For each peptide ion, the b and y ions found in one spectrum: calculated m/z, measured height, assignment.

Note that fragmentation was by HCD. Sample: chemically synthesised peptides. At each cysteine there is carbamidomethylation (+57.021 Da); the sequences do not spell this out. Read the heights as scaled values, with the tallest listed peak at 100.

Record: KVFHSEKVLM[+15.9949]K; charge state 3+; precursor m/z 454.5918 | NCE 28
147.113[20](y1)  228.171[4](b2)  253.654[1](y4++)  256.653[9](b4++)  294.148[15](y2)
300.169[5](b5++)  317.701[8](y5++)  364.690[7](b6++)  375.239[3](b3)  382.223[3](y6++)
407.232[20](y3)  425.739[24](y7++)  428.737[9](b7++)  478.272[7](b8++)  494.268[47](y8++)
506.301[22](y4)  512.298[21](b4)  534.814[6](b9++)  567.802[90](y9++)  599.330[5](b5)
608.331[20](b10++)  617.337[100](y10++)  634.396[13](y5)  728.373[8](b6)  763.438[6](y6)
850.470[18](y7)  856.468[1](b7)  987.529[3](y8)

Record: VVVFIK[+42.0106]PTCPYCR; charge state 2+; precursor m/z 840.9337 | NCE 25
175.119[3](y1)  199.144[11](b2)  298.213[12](b3)  445.281[13](b4)  558.365[11](b5)
562.255[10](y8++)  595.266[6](y4)  618.797[5](y9++)  692.331[12](y10++)  728.471[17](b6)
741.865[8](y11++)  755.296[2](y5)  856.344[1](y6)  953.397[100](y7)  1123.502[39](y8)
1236.586[15](y9)  1383.655[10](y10)  1482.723[3](y11)

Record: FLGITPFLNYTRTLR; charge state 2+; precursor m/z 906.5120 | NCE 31
175.119[95](y1)  261.160[35](b2)  288.203[22](y2)  318.181[100](b3)  389.251[9](y3)
431.265[16](b4)  532.313[30](b5)  640.859[89](y10++)  691.383[52](y11++)  747.925[8](y12++)
776.434[51](b7)  809.463[8](y6)  832.978[37](y14++)  1166.625[5](b10)  1280.711[81](y10)
1381.759[24](y11)  1637.905[41](b14)

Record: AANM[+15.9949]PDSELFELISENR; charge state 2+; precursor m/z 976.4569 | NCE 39
143.081[23](b2)  175.119[31](y1)  257.124[100](b3)  289.162[46](y2)  404.160[16](b4)
418.204[8](y3)  505.237[61](y4)  618.321[29](y5)  731.405[44](y6)  860.447[24](y7)
1007.516[51](y8)  1120.600[38](y9)  1249.642[17](y10)  1336.674[46](y11)  1451.701[13](y12)
1548.754[67](y13)

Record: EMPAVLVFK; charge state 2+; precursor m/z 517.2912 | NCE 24
147.113[1](y1)  261.090[7](b2)  294.181[2](y2)  387.250[100](y7++)  393.250[3](y3)
506.334[9](y4)  605.402[5](y5)  676.439[5](y6)  773.492[42](y7)

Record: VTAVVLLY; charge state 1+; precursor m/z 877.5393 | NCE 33
201.123[6](b2)  272.160[46](b3)  295.165[13](y2)  371.229[100](b4)  470.297[41](b5)
583.381[26](b6)  696.465[3](b7)

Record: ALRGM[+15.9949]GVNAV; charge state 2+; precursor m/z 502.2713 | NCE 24
118.086[7](y1)  185.128[2](b2)  189.123[18](y2)  303.166[11](y3)  341.230[4](b3)
351.192[5](b7++)  408.213[48](b8++)  443.732[100](b9++)  545.286[6](b5)  602.308[4](b6)
701.376[34](b7)  815.419[31](b8)  819.414[3](y8)  886.456[18](b9)

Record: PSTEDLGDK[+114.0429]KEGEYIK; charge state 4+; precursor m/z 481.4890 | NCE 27
147.113[9](y1)  185.092[3](b2)  260.197[4](y2)  286.140[4](b3)  370.205[4](y8+++)
408.547[7](y9+++)  415.182[13](b4)  423.260[4](y3)  427.554[12](y10+++)  465.249[16](y11+++)
530.209[89](b5)  554.803[20](y8++)  580.288[3](y14+++)  609.324[8](y5)  612.317[29](y9++)
640.828[100](y10++)  643.293[2](b6)  697.370[12](y11++)  738.367[6](y6)  754.883[8](y12++)
815.342[3](b8)  819.404[8](y13++)  832.376[2](b14++)  866.462[4](y7)

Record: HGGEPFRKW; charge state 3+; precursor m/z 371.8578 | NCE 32
195.088[52](b2)  205.097[22](y1)  252.109[41](b3)  333.192[10](y2)  367.211[82](y5++)
381.152[91](b4)  391.191[11](b7++)  455.238[19](b8++)  488.754[11](y8++)  489.293[37](y3)
636.362[100](y4)  733.414[83](y5)  976.500[12](y8)

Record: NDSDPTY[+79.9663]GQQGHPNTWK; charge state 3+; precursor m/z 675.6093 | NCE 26
147.113[2](y1)  230.077[33](b2)  317.109[6](b3)  432.136[12](b4)  576.781[3](y10++)
645.336[9](y5)  698.296[6](y11++)  748.820[10](y12++)  797.346[100](y13++)  839.416[3](y7)
854.859[20](y14++)  898.375[30](y15++)  955.889[7](y16++)  1152.554[3](y10)

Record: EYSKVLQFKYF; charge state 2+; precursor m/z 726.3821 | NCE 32
166.086[33](y1)  293.113[26](b2)  329.150[100](y2)  380.145[10](b3)  457.245[51](y3)
508.240[20](b4)  536.813[7](y8++)  562.311[7](b9++)  580.329[11](y9++)  604.313[24](y4)
607.309[55](b5)  643.843[25](b10++)  661.861[7](y10++)  720.393[33](b6)  732.372[16](y5)
845.456[26](y6)  848.451[27](b7)  944.524[15](y7)  995.520[35](b8)  1072.619[11](y8)
1123.615[15](b9)  1159.651[21](y9)

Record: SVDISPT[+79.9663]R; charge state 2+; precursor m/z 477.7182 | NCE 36
175.119[93](y1)  187.108[100](b2)  302.135[86](b3)  540.218[25](y4)  768.329[37](y6)

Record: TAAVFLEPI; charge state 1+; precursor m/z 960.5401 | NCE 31
132.102[17](y1)  173.092[19](b2)  229.155[100](y2)  244.129[90](b3)  343.198[75](b4)
358.197[10](y3)  490.266[43](b5)  603.350[29](b6)  732.393[16](b7)